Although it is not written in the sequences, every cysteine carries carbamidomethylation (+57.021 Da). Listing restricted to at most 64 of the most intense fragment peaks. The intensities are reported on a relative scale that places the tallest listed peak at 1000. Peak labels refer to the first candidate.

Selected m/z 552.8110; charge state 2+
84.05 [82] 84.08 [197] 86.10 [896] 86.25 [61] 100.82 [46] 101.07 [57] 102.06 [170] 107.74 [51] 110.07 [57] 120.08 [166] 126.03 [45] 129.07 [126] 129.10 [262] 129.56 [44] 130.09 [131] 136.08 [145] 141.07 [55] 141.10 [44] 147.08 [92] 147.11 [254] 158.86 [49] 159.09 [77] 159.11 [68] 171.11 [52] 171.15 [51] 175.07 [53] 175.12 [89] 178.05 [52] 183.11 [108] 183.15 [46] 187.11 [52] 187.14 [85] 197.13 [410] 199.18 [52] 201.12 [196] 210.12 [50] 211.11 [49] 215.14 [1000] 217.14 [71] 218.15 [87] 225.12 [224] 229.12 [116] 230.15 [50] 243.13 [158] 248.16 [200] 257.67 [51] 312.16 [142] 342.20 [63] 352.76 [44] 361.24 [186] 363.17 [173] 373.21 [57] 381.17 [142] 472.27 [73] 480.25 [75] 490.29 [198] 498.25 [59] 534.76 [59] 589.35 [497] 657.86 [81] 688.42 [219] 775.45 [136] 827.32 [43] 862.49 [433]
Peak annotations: 147.11 -> y1 +K; 248.16 -> y2 +T; 361.24 -> y3 +L; 490.29 -> y4 +E; 589.35 -> y5 +V; 688.42 -> y6 +V; 775.45 -> y7 +S; 862.49 -> y8 +S; 243.13 -> b2 +EL; 129.10 -> y1-H2O; 130.09 -> y1-NH3; 230.15 -> y2-H2O; 472.27 -> y4-H2O; 225.12 -> b2-H2O; 312.16 -> b3-H2O; 498.25 -> b5-H2O; 102.06 -> a1; 215.14 -> a2; 147.08 -> SS-CO internal; 159.11 -> SV-CO internal; 175.07 -> SS internal; 183.11 -> LS-H2O internal; 187.11 -> SV internal; 201.12 -> LS internal; 211.11 -> VE-H2O internal; 229.12 -> VE internal; 342.20 -> VEL internal; 373.21 -> SSVV internal; 84.05 -> Imm-E-H2O; 84.08 -> Imm-K-NH3; 86.10 -> Imm-L/I
Best match: ELSSVVELTK, probability 99%
Mods: none
Chemical formula: C48H85N11O18
Monoisotopic mass: 1103.6074 Da
Bond coverage: 8 of 9
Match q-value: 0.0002
From protein: ATP synthase subunit 4 (ASPBRDRAFT_54978, A0A1L9UJ08)
Protein's organism: Aspergillus brasiliensis
Observed mass: 1103.607 Da
Stretches of unproven order: E1-L2

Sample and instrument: The origin of the sample is Aspergillus brasiliensis CBS 101740. Sample conditions: strain: CBS 101740; material: conidia; treatment: pulsed light; dose: 1.24 J/cm2. For digestion, trypsin was used. The experiment used Q Exactive HF as its mass spectrometer.